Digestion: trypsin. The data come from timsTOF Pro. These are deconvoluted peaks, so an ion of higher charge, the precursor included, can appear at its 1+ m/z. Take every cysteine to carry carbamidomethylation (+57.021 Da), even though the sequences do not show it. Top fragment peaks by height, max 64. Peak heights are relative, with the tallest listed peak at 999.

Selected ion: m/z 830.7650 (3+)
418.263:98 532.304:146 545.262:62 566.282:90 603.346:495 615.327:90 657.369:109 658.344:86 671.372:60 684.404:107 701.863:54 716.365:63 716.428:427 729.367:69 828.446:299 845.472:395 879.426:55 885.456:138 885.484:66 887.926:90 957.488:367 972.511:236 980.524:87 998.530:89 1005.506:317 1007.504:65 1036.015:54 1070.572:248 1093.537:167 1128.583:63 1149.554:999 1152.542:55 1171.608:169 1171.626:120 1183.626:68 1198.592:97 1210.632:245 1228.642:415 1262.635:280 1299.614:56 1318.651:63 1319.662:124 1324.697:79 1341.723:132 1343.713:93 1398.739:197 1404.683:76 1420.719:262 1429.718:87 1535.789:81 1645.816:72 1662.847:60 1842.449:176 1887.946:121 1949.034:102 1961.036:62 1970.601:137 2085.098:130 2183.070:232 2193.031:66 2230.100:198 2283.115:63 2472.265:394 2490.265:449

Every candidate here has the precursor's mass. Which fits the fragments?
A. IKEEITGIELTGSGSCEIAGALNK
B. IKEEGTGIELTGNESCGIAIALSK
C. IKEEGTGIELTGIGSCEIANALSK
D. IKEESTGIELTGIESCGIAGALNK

Answer C: IKEEGTGIELTGIGSCEIANALSK. How many b and y ions match? 1 for A, 11 for B, 23 for C and 1 for D.

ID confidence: high
Fragment annotation: 418.263: y4, 532.304: y5, 566.282: y11-H2O^2, 603.346: y6, 658.344: b6, 671.372: b13^2, 701.863: y14-H2O^2, 716.428: y7, 828.446: b8, 845.472: y8, 879.426: b17-NH3^2, 887.926: b17^2, 957.488: b9, 1005.506: y9, 1070.572: b10, 1149.554: y11, 1171.626: b11, 1210.632: b12-H2O, 1228.642: b12, 1262.635: y12, 1319.662: y13, 1324.697: b13-NH3, 1341.723: b13, 1398.739: b14, 1420.719: y14, 1645.816: b16, 1662.847: y16, 1887.946: b18, 2490.265: precursor